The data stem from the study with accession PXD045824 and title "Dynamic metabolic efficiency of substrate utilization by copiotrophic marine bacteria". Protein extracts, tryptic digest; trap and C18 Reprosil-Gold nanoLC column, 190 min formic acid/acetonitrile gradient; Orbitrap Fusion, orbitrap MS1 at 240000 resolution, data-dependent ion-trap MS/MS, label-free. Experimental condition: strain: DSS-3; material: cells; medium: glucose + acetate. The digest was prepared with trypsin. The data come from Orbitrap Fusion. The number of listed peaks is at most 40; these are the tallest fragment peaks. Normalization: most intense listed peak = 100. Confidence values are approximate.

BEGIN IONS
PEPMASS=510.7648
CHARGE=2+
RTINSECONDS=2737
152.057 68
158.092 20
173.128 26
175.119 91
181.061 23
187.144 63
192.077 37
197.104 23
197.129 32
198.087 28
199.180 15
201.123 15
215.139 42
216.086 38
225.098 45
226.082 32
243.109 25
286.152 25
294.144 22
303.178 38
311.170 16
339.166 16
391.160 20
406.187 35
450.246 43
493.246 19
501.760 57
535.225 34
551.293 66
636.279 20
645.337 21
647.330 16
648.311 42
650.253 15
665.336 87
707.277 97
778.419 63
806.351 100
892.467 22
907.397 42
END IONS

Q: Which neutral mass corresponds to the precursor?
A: Take the m/z, subtract 1.00728, multiply what remains by 2, and you get 1019.515 Da.

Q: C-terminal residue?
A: It is arginine (R).

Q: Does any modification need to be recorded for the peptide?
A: No, nothing to report.

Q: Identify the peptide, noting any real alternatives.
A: QNLNTFQR
Posterior probability: 0.99

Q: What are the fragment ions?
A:
mz,ion
175.119,y1
303.178,y2
450.246,y3
551.293,y4
665.336,y5
778.419,y6
892.467,y7
243.109,b2
158.092,y1-NH3
286.152,y2-NH3
647.330,y5-H2O
648.311,y5-NH3
225.098,b2-H2O
226.082,b2-NH3
339.166,b3-NH3
501.760,parent-H2O++